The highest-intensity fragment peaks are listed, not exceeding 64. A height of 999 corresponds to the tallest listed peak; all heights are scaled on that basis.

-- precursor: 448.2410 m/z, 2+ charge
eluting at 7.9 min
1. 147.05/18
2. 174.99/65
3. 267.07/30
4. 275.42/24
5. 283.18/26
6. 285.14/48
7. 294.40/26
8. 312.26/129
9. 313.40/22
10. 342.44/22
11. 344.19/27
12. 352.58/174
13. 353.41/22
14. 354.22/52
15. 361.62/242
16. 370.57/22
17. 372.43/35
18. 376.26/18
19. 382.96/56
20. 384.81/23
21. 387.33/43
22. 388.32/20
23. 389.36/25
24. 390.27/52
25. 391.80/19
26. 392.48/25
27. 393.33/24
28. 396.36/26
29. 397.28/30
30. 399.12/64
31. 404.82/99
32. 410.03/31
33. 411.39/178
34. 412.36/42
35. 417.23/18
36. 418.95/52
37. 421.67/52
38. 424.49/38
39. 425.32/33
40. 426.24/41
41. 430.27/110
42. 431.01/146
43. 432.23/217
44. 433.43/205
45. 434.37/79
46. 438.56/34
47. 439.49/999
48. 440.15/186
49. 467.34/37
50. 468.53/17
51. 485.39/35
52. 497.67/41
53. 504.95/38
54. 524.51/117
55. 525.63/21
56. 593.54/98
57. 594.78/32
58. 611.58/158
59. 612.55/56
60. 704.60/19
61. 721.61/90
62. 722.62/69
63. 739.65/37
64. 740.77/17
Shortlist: {"RGASSYVR": "80%"}
Fragment ions: 524.51 [y4] | 611.58 [y5] | 739.65 [y7] | 372.43 [b4] | 721.61 [b7] | 593.54 [y5-H2O] | 361.62 [b7²⁺ or y7-H2O²⁺] | 439.49 [parent-H2O²⁺] | 525.63 [y4 M+1] | 612.55 [y5 M+1] | 740.77 [y7 M+1]

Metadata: The origin of the sample is Homo sapiens. Recorded for this sample: extract: FLAG immunoprecipitate. The enzyme used for digestion was trypsin. The experiment used LTQ Orbitrap XL as its mass spectrometer. Low-resolution MS/MS; allow 0.5 m/z on fragment masses.